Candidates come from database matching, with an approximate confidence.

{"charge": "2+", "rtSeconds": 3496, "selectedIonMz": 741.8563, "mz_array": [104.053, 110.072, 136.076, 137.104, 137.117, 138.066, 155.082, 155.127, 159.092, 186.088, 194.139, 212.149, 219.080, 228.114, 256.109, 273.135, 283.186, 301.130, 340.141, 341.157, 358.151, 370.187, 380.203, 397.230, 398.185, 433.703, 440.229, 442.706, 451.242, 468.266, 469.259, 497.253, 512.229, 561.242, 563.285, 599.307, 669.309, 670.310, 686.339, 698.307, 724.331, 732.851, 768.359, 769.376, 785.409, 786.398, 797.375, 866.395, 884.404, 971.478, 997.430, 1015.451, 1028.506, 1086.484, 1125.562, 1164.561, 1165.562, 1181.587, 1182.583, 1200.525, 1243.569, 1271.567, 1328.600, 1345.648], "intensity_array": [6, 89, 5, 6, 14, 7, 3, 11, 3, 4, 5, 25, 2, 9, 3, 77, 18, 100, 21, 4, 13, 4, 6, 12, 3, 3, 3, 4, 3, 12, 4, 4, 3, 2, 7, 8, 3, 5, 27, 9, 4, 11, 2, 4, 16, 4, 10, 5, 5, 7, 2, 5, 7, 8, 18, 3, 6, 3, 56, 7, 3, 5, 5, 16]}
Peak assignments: immonium M (104.053), immonium H (110.072), immonium Y (136.076), y1-H2O (137.117), int GP (155.082), y1 (155.127), immonium W (159.092), int AN (186.088), y2-H2O (194.139), y2 (212.149), int SM (219.080), a2 (273.135), y3 (283.186), b2 (301.130), b3-H2O (340.141), b3 (358.151), y4-NH3 (380.203), y4 (397.230), int GPGW (398.185), b8-H2O^2 (433.703), int PGWV (440.229), b8^2 (442.706), y5-NH3 (451.242), y5 (468.266), b5 (512.229), y11^2 (563.285), y6 (599.307), y7-NH3 (669.309), a6 (670.310), y7 (686.339), b6 (698.307), precursor-H2O^2 (732.851), a7 (769.376), y8 (785.409), b7 (797.375), b8-H2O (866.395), b8 (884.404), b9-H2O (997.430), b9 (1015.451), y10 (1028.506), b10 (1086.484), y11 (1125.562), y12-NH3 (1165.562), y12 (1182.583), b11 (1200.525), a12 (1243.569), b12 (1271.567), y13 (1345.648)
Candidates:
* HYGPGWVSMANAGK(+8) (prob. 99%)
Bonds covered: 13 of 13; From protein: Peptidyl-prolyl cis-trans isomerase B (PPIB, P23284); Residues: 132-145; Species: Homo sapiens; Measured neutral mass: 1481.698 Da

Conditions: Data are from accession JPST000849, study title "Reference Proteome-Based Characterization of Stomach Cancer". Sample: Homo sapiens. The sample: strain: SNU-1; material: cells; health: stomach cancer; fraction: fraction 7. The protease used was trypsin. Mass spectrometer: Q Exactive. Fragmentation method: HCD.